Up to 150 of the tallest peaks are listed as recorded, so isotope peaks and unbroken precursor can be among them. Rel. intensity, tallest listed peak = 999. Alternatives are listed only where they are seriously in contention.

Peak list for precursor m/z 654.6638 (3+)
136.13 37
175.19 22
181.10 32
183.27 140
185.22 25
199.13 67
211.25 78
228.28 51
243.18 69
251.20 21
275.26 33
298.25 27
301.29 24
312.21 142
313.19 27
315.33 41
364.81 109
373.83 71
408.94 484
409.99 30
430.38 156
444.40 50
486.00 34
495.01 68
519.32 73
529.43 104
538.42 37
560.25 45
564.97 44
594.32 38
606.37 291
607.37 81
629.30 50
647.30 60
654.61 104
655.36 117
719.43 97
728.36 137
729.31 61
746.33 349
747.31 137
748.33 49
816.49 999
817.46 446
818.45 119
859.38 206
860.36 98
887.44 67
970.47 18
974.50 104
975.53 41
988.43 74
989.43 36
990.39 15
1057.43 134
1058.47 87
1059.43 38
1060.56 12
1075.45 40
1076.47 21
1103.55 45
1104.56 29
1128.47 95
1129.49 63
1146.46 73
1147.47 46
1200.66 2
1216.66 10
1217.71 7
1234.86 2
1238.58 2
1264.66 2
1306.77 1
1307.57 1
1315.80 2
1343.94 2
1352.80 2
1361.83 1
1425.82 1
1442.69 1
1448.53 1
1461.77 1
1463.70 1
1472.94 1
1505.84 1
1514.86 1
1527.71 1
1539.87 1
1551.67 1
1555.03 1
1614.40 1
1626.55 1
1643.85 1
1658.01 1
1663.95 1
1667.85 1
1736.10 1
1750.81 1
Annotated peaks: y1 +R = 175.19 | y5 = 519.32 | y6 +S = 606.37 | y7 +I = 719.43 | y8 +P = 816.49 | y8 2+ = 408.94 | y9 +A = 887.44 | y9 2+ = 444.40 | y10 +S = 974.50 | y11 +E = 1103.55 | y12 +L = 1216.66 | b4 = 560.25 | b5 +S = 647.30 | b6 +V = 746.33 | b6 2+ = 373.83 | b7 +L = 859.38 | b7 2+ = 430.38 | b8 +E = 988.43 | b9 +S = 1075.45 | b9 2+ = 538.42 | b10 +A = 1146.46 | b5-H2O = 629.30 | b6-H2O = 728.36 | b6-H2O 2+ = 364.81 | b9-H2O = 1057.43 | b9-H2O 2+ = 529.43 | b10-H2O = 1128.47 | immonium Y = 136.13 | y6 M+1 = 607.37 | b6 M+1 = 747.31 | y8 M+1 = 817.46 | b7 M+1 = 860.36 | y10 M+1 = 975.53 | b8 M+1 = 989.43 | b9-H2O M+1 = 1058.47 | b9 M+1 = 1076.47 | y11 M+1 = 1104.56 | b10 M+1 = 1147.47 | y12 M+1 = 1217.71
Interpretation: HYQMSVLESAPISSTVGR (very strong)
Modifications: none; Molecular formula: C84H136N24O28S; Calculated monoisotopic mass: 1960.9677 Da; Error: +1.0 ppm; Explained intensity: 76%; Backbone bonds with an ion: 11 of 17; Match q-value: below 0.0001; Protein match: Cadherin-20 (Cdh20, Q9Z0M3); Protein's organism: Mus musculus; Measured neutral mass: 1960.970 Da; Residues whose order the peaks leave open: H1-M4, S14-G17

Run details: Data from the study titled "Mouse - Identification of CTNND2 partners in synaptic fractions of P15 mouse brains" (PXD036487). Taxonomy: Mus musculus. Sample conditions: strain: Swiss; material: brain synaptic membrane fraction; time: postnatal day 15. Digestion protease: trypsin. Instrument and fragmentation method: Orbitrap Fusion, HCD. Fragments were measured at unit resolution, so match them within 0.5 m/z.